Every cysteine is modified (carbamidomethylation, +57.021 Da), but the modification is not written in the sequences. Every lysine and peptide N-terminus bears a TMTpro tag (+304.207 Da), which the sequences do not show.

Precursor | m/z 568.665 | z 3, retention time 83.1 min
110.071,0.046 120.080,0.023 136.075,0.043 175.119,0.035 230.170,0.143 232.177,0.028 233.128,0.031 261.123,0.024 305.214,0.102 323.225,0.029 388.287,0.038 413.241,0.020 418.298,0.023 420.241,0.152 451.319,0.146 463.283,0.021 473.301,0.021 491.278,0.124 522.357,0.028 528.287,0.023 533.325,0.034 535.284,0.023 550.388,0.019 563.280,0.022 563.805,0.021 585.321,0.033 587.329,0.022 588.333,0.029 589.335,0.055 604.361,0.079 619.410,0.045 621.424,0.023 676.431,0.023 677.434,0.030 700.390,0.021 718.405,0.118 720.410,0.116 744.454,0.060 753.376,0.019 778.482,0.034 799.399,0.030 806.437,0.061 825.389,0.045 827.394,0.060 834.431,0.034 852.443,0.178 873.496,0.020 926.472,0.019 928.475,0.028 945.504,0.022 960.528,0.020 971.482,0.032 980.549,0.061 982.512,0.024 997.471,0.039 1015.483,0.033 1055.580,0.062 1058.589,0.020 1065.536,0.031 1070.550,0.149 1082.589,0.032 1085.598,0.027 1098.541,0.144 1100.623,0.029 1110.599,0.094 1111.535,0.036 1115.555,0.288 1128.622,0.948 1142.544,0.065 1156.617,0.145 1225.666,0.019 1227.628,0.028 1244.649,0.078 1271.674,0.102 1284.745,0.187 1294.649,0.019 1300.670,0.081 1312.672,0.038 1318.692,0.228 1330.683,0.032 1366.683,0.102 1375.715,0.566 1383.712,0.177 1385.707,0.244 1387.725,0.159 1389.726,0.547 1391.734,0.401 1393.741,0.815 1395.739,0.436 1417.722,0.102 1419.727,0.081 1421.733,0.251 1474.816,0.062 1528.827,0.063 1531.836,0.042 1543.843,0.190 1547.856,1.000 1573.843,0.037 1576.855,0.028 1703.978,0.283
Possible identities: {"DALNIETAVK + a sodium ion in place of a proton (+21.982 Da) (site open)": "40%"}
Observed mass: 1702.973 Da
Interpreted peaks: tag ion (305.21), b1 (420.24), y1 (451.32), a2 (463.28), b2 (491.28), y2 (550.39), b3 (604.36), y3 (621.42), b4-H2O (700.39), b4 (718.41), y5 (873.50), b6 (982.51), y7 (1100.62), y9 (1284.75), precursor (1703.98)

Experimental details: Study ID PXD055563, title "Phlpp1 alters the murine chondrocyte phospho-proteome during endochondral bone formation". In terms of species, the sample is from Mus musculus. Experimental condition: material: chondrocytes; extract: total protein (unenriched); fraction: 03. Proteolysis was carried out with trypsin. Instrument | Orbitrap Fusion Lumos.